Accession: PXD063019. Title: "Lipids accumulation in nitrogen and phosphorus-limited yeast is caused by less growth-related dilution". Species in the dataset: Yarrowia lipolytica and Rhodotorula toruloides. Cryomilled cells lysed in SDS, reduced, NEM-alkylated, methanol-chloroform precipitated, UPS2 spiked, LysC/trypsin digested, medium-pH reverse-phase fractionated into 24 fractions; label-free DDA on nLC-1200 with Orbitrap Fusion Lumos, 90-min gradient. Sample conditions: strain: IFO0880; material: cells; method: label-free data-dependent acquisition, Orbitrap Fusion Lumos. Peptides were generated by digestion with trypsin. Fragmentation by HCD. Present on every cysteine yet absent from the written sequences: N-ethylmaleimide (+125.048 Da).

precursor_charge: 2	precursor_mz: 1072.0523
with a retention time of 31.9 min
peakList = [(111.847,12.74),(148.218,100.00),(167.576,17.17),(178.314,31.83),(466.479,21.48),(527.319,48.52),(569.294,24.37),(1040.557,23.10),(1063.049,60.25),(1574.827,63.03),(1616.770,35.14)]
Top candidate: LPASEAPVATDKPDSHPPVSK
Posterior probability: 60%
Peaks accounted for: [(527.319, "y(5)"), (1574.827, "y(15)"), (569.294, "b(6)"), (1616.770, "b(16)"), (1063.049, "prec-18(2+)")]